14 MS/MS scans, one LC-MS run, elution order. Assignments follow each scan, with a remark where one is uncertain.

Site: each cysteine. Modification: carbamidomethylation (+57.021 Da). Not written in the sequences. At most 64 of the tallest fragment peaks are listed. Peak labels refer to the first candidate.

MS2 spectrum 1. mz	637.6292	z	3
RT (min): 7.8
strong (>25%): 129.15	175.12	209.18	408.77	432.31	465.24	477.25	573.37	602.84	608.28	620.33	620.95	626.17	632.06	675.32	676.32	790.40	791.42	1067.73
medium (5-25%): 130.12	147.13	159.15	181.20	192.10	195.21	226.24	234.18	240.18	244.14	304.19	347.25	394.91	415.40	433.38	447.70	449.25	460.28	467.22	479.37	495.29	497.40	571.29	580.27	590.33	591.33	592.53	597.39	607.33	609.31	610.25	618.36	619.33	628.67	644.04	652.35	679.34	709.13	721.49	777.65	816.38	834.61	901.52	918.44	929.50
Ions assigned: y1 175.12; y2 304.19; y3 432.31; y4 618.36; y5 675.32; y6 790.40; y7 918.44; y10^2+ 652.35; y11^2+ 709.13; y12^2+ 777.65; y13^2+ 834.61; b2 244.14; b4 495.29; b5 608.28; b8^2+ 497.40; b5-18 590.33; a4 or y11-18^3+ 467.22; Imm-W 159.15; b5 iso1 609.31; y5 iso1 676.32; y6 iso1 791.42
Best hit: ENNHLKEQQN(+0.98)GWQER - 95%

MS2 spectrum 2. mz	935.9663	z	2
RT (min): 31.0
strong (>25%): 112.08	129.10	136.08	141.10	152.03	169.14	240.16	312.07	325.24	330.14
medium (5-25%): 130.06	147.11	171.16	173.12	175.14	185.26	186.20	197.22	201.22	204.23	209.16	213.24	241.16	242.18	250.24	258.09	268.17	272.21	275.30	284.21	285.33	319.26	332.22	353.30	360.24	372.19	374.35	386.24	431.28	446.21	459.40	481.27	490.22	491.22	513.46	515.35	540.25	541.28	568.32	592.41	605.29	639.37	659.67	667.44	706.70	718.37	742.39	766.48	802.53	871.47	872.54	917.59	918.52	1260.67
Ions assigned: y1 147.11; y2 204.23; y3 319.26; y5 491.22; y6 605.29; y7 718.37; b2 169.14; b3 268.17; y1-18 129.10; y2-18 186.20; b3-18 250.24; a2 141.10; a3 240.16; Imm-Y 136.08
Best hit: APVPVYAHVSMINGDDGK via the M+1 peak - 85%

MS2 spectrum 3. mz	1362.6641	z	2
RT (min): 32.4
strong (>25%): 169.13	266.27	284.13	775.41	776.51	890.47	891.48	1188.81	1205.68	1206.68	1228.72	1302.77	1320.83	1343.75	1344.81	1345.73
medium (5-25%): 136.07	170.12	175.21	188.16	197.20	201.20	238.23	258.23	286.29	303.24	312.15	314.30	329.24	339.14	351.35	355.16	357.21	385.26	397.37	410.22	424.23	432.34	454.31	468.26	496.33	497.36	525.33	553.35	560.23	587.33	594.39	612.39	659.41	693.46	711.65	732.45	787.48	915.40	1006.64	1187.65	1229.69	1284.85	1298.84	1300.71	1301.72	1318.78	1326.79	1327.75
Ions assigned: y1 175.21; y2 303.24; y3 432.34; y4 560.23; y5 659.41; y6 787.48; y7 915.40; y10 1228.72; y11 1343.75; b4 355.16; b7 612.39; b8 711.65; y2-17 286.29; b3-18 238.23; b5-18 424.23; b7-18 594.39; b8-18 693.46; b11-18 1006.64; y10 iso1 1229.69
Best hit: ASPVSLGVPSEATANN(+0.98)GQQQQVQEQR - 90%

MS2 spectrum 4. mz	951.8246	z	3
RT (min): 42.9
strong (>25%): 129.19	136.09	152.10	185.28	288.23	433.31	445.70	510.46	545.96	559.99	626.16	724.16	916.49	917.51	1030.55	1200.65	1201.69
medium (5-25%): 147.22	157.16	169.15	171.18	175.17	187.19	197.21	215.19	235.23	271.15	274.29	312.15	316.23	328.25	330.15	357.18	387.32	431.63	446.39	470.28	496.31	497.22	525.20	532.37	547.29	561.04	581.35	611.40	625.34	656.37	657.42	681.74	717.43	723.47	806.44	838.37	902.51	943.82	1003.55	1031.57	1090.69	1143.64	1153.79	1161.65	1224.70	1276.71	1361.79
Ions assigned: y1 147.22; y4 433.31; y5 532.37; y7 717.43; y9 902.51; y10 1003.55; y11^2+ 545.96; y12 1161.65; y12^2+ 581.35; y13 1276.71; b3 357.18; b6 656.37; b8^2+ 445.70; b9^2+ 510.46; b10^2+ 559.99; b11^2+ 625.34; y1-18 129.19; y3-18 328.25; y12-18 1143.64; b13-18^2+ 723.47; b17-18^2+ 916.49
Best hit: KLDVEAPHEVMLTIDASTGQNAVSQAK via the M+1 peak - 99%

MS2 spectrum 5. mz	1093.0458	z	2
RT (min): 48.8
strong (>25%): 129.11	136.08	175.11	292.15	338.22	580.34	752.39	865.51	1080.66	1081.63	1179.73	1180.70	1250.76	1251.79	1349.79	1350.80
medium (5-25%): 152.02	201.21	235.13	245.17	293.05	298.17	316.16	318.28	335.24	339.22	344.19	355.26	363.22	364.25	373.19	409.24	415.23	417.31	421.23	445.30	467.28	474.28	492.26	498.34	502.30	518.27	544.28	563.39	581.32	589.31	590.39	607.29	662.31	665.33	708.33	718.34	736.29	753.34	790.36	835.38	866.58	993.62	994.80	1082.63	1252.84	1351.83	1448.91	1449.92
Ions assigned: y1 175.11; y2 338.22; y3 467.28; y4 580.34; y6 752.39; y7 865.51; y8 993.62; y9 1080.66; y10 1179.73; y11 1250.76; y12 1349.79; y13 1448.91; b2 129.11; b3 292.15; b4 363.22; b5 492.26; b6 607.29; b7 736.29; b8 835.38; y4-17 563.39; b5-18 474.28; b6-18 589.31; b7-18 718.34; a4 335.24; a7 708.33; Imm-Y 136.08; y4 iso1 581.32; y6 iso1 753.34; y7 iso1 866.58; y8 iso1 994.80; y9 iso1 1081.63; y10 iso1 1180.70; y11 iso1 1251.79; y12 iso1 1350.80; y13 iso1 1449.92
Best hit: AGYAEDEVVAVSKLGDIEYR via the M+1 peak - 99%

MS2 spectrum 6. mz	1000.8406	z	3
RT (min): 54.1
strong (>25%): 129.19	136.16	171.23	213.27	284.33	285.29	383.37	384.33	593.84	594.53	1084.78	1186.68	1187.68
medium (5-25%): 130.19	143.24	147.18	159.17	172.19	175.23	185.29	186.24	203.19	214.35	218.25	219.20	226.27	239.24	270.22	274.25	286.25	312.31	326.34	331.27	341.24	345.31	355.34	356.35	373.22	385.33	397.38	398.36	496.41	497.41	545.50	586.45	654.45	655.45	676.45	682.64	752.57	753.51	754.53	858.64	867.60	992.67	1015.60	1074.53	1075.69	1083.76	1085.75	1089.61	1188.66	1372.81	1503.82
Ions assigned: y1 175.23; y10 1089.61; y10^2+ 545.50; y11 1186.68; y11^2+ 593.84; y16^2+ 858.64; b6^2+ 345.31; b11 1074.53; b12^2+ 586.45; Imm-W 159.17; b11 iso1 1075.69; y11 iso1 1187.68
Best hit: KGLFWGAAEGGPIETGEIPPGNQNTVGFR via the M+1 peak - 90%

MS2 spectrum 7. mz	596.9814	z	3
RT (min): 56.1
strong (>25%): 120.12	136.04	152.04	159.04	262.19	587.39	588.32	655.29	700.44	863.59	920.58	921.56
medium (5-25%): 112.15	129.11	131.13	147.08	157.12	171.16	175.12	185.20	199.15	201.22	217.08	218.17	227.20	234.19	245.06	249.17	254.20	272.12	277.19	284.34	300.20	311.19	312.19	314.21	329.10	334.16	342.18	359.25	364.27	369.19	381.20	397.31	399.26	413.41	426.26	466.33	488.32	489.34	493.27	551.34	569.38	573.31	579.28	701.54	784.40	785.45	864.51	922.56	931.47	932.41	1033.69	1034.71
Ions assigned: y1 175.12; y2 272.12; y3 369.19; y3^2+ 185.20; y4 426.26; y5 573.31; b2 171.16; b3 334.16; y1-18 157.12; y2-18 254.20; Imm-F 120.12; Imm-Y 136.04
Best hit: LGYGAMQLAGPGVFGPPR via the M+1 peak - 85%

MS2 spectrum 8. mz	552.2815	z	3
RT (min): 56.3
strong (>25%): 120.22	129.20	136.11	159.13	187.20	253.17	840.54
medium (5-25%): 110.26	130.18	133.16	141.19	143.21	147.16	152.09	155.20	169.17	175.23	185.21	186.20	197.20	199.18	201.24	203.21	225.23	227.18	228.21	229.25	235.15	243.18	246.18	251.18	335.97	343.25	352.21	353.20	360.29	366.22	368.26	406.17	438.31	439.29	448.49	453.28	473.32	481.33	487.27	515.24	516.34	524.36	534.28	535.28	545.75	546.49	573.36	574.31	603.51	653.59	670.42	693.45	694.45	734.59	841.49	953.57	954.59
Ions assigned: y1 147.16; y2 246.18; y3 360.29; y4 473.32; y6 693.45; y7 840.54; y8 953.57; y10^2+ 603.51; y12^2+ 734.59; b2 187.20; b8^2+ 481.33; y1-18 129.20; y3-17 343.25; a2 159.13; Imm-H 110.26; Imm-F 120.22; Imm-Y 136.11; y6 iso1 694.45; y7 iso1 841.49; y8 iso1 954.59
Best hit: DAYVDHLFGYINVK via the M+1 peak - 99%

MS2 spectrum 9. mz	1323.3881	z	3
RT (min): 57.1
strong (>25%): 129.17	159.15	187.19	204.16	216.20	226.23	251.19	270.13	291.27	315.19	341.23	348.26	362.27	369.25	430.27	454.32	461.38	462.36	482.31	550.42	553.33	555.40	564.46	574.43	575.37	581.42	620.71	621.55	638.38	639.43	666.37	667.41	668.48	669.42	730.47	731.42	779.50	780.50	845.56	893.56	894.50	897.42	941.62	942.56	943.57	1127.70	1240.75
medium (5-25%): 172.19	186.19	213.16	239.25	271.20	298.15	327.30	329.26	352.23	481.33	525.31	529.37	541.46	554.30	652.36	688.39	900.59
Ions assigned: y2 204.16; y3 291.27; y4 362.27; y5 461.38; y6 574.43; y8 730.47; y9 845.56; y10 942.56; b2 315.19; b4 553.33; b5 666.37; b6 779.50; b7 893.56; b9 1127.70; b9^2+ 564.46; b10 1240.75; y1-18 129.17; y2-18 186.19; y2-17 187.19; b2-17 298.15; a4 525.31; Imm-W 159.15; b4 iso1 554.30; b5 iso1 667.41; y8 iso1 731.42; b6 iso1 780.50; b7 iso1 894.50; y10 iso1 943.57
Best hit: WQTHLINPHIILSKEPQGFVADATINTPN(+0.98)GVLVASGK via the M+1 peak - 55%; else WQTHLINPHIILSKEPQGFVADATINTPNGVLVASGK via the M+2 peak - 35%

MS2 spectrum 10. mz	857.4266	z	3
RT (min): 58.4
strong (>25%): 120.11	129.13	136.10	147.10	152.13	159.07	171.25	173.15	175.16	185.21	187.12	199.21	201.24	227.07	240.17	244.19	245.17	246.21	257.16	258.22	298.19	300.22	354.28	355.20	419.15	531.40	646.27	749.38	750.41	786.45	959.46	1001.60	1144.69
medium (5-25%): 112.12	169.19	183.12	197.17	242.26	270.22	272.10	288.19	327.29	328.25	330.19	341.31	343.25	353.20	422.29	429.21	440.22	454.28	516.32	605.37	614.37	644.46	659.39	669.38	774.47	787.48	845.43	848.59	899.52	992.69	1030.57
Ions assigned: y1 175.16; y2 246.21; y5 531.40; y6 646.27; y7 774.47; y8 845.43; y9 959.46; y10 1030.57; y11 1144.69; b2 185.21; b3 300.22; b4 429.21; y3-18 343.25
Best hit: IADELEAQSEIILNANAQDVADAR via the M+1 peak - 45%; else IADELEAQ(+0.98)SEIILNANAQDVADAR - 35%; else IADELEAQSEIILN(+0.98)ANAQDVADAR - 15%

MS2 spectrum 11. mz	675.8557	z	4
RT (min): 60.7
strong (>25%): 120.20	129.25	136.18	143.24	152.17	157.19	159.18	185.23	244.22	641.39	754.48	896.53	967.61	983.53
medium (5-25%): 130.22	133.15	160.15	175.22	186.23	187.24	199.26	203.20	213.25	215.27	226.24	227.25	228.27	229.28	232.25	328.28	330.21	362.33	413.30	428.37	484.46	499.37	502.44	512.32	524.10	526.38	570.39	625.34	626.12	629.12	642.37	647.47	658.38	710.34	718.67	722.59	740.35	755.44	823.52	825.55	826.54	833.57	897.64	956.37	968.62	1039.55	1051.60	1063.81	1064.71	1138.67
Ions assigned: y3 362.33; y4 499.37; y5 570.39; y6 641.39; y7 754.48; y8 825.55; y8^2+ 413.30; y9 896.53; y10 967.61; y10^2+ 484.46; y21^2+ 1063.81; b2 185.23; b4 428.37; y1-18 129.25; a2 157.19; Imm-F 120.20; Imm-Y 136.18; Imm-W 159.18; y6 iso1 642.37; y8 iso1 826.54; y9 iso1 897.64; y10 iso1 968.62
Best hit: AIWGFN(+0.98)GTERPGAVYLAAALAAHSQK - 70%; else AIWGFNGTERPGAVYLAAALAAHSQK via the M+1 peak - 20%

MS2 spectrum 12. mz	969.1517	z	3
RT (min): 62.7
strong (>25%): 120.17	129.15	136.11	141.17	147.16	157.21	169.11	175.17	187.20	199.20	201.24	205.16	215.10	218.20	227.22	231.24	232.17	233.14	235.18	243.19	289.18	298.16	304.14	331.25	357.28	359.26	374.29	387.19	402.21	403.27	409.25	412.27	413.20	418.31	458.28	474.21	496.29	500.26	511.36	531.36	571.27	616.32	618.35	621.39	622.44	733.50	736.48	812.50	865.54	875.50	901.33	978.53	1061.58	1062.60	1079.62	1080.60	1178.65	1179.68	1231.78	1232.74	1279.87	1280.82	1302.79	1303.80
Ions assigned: y1 175.17; y3 409.25; y5 621.39; y6 736.48; y7 865.54; y8 978.53; y9 1079.62; y10 1178.65; b2 169.11; b3 298.16; b4 458.28; b5 571.27; a2 141.17; Imm-F 120.17; Imm-Y 136.11; y5 iso1 622.44; y9 iso1 1080.60; y10 iso1 1179.68
Best hit: APECIEFANKHNMALVTIEDLVAYR via the M+1 peak - 90%; else APECIEFANKHN(+0.98)MALVTIEDLVAYR - 5%

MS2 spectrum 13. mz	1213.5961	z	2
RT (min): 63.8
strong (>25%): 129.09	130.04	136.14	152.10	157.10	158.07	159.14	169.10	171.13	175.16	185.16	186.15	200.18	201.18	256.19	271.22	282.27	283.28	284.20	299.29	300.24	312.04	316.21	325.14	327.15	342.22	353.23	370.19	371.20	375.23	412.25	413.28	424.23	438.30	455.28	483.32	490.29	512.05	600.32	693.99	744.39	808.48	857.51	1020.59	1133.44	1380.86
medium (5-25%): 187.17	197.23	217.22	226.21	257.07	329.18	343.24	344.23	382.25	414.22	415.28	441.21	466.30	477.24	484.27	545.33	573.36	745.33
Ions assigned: y1 175.16; y3 375.23; y4 490.29; y7 808.48; b2 185.16; b3 256.19; b4 370.19; b5 483.32; y2-17 271.22; b4-17 353.23; b5-17 466.30; a4 342.22; a5 455.28; a2 or y1-18 157.10; Imm-Y 136.14; b4 iso1 371.20
Best hit: AIANIAQGLESCLYLGNM(+15.99)DSLR via the M+1 peak - 85%

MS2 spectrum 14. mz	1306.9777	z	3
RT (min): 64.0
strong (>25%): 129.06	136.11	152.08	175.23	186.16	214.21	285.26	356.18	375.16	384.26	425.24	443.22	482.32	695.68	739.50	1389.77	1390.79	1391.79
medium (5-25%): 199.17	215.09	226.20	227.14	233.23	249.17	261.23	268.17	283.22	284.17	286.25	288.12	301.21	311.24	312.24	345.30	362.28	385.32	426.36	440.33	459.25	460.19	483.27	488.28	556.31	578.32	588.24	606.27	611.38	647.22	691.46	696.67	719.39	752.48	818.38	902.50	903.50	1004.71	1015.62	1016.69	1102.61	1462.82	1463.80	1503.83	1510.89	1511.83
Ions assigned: y1 175.23; y2 288.12; y3 345.30; y4 482.32; y5 611.38; y6 739.50; y7 902.50; y8 1015.62; y11 1389.77; y11^2+ 695.68; b2 214.21; b3 285.26; b4 384.26; b8 818.38; b10 1102.61; b13 1462.82; b3-17 268.17; a2 186.16; a7 719.39; Imm-Y 136.11; y4 iso1 483.27; y11 iso1 1390.79
Best hit: NVAVFDTAFHQTMPEESYLYALPYNLYKEHGIR via the M+2 peak - 55%; else NVAVFDTAFHQTMPEESYLYALPYN(+0.98)LYKEHGIR via the M+1 peak - 45%

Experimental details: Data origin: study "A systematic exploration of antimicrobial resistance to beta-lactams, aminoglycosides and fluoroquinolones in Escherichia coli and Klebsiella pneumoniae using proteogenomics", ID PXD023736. The sample was prepared from Escherichia coli. Clinical Escherichia coli and Klebsiella pneumoniae isolates were profiled by whole genome sequencing, broth microdilution susceptibility testing and shotgun proteomics to see which antimicrobial resistance proteins can be detected by LC-MS/MS and explain resistance to beta-lactams, aminoglycosides and fluoroquinolones. Protein abundances, including porins, were compared between resistant and susceptible isolates. Experimental condition: material: cell pellet; medium: Mueller-Hinton II broth; time: overnight culture. The proteins were cleaved with trypsin. These are HCD spectra acquired on Orbitrap Fusion Lumos. Fragment masses are of low resolution, good to about 0.5 m/z.